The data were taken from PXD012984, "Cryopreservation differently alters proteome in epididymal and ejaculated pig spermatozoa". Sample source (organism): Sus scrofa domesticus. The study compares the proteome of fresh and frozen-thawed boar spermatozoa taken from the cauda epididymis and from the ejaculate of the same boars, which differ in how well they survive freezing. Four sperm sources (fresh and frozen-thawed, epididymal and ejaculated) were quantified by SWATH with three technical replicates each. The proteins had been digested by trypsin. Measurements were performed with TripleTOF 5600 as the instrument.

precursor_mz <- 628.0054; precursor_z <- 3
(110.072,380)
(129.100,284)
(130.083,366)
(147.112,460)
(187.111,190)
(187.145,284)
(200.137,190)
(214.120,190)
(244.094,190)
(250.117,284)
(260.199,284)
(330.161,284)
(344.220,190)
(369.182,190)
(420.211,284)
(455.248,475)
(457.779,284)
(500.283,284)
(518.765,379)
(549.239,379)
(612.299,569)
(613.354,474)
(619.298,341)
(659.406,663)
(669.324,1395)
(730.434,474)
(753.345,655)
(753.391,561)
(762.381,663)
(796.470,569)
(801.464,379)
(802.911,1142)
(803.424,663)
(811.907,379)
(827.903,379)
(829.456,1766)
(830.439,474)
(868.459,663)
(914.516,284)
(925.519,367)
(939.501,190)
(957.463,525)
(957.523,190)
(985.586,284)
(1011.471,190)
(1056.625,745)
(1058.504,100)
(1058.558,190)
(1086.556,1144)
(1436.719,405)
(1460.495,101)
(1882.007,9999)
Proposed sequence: TLREITDQEHNVSVLK [99%]
Formula: C80H136N24O28; Calculated mass: 1880.9956 Da; Precursor error: -0.6 ppm; Explained intensity: 68%; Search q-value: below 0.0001; From protein: Tektin (LOC110259951, A0A4X1SYW5); Stretches of unproven order: T1-E4, I5-D7
Annotated peaks:
p 1882.007
b7 829.456
b11++ 669.324
b9 1086.556
b14-H2O++ 802.911
y6 659.406
b13++ 762.381
b15++ 868.459
b10++ 612.299
y7 796.470
y1 147.112
b12 1436.719
immonium H 110.072
y9-NH3++ 518.765
b14++ 811.907
y8 925.519
a2 187.145
y2 260.199
b4 500.283
b8-H2O 939.501
a9 1058.558